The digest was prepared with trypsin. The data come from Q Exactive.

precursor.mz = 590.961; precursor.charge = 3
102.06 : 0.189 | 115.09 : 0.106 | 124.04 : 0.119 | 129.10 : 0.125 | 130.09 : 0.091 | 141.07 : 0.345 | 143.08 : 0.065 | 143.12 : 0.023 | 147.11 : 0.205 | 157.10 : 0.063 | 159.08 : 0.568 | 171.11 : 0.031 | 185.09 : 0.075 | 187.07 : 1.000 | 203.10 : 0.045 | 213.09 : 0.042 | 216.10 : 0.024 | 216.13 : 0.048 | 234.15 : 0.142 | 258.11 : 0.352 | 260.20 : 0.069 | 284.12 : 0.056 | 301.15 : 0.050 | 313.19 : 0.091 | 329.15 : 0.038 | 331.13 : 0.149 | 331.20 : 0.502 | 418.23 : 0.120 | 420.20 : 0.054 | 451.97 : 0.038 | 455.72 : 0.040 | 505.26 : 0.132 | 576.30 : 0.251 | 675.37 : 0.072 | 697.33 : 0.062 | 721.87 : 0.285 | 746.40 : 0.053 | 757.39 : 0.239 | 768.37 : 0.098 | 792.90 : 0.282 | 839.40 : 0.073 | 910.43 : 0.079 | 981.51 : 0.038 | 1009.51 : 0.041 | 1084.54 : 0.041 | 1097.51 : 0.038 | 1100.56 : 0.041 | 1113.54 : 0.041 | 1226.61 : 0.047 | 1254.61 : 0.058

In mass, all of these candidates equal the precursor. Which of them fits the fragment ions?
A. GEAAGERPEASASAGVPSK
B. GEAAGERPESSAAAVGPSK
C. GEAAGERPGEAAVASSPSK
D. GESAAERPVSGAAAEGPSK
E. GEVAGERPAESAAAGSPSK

Choice C, GEAAGERPGEAAVASSPSK. Match counts for b and y ions: 11 for A, 11 for B, 16 for C, 6 for D and 6 for E.

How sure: 99%
Peak assignments:
ion	m/z
b2	187.07
a2	159.08
y3	331.20
b3	258.11
y15^2+	721.87
y17^2+	792.90
y6	576.30
y16^2+	757.39
y1	147.11
E immonium	102.06
y2	234.15
y5	505.26
y1-H2O	129.10
y4	418.23
int AA-CO	115.09
b8	768.37
y1-NH3	130.09
y3-H2O	313.19
int SP	185.09
y7	675.37
int AA	143.08
y3-H2O^2+	157.10
int PGE	284.12
y8	746.40
a4	301.15
y2-H2O	216.13
y12	1100.56
b4	329.15
int AV	171.11
int AV-CO	143.12